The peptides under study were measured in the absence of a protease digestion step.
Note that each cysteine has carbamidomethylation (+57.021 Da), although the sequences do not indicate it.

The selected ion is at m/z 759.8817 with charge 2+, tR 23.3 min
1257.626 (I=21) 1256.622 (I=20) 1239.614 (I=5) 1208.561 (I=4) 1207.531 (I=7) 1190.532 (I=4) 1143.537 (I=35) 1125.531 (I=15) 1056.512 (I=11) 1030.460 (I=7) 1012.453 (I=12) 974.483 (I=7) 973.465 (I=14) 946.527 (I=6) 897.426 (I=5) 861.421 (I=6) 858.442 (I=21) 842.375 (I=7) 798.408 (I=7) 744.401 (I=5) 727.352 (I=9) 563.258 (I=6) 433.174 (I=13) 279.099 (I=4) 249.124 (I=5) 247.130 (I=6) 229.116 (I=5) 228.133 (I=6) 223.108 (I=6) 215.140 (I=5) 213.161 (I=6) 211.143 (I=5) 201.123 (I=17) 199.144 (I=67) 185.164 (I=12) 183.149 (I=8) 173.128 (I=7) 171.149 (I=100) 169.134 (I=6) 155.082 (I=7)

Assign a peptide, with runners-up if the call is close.
VVLSM(ox)DNNRNLDL (very strong, 99%)

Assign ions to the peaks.
ion	m/z
a2	171.149
int(LS-CO)	173.128
int(VL-CO)	185.164
b2	199.144
int(LS)	201.123
int(VL)	213.161
int(NL)	228.133
y2-H2O	229.116
y2	247.130
y6	744.401
y7	858.442
y8	973.465
y9-CH4SO	1056.512
y10-CH4SO	1143.537
y10	1207.531
y11-CH4SO	1256.622
y11-CH4SO 13C	1257.626

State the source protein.
Keratin, type II cytoskeletal 5 (KRT5, P13647, Homo sapiens), residues 323 to 335 (not unique: other genes encoding it, 2).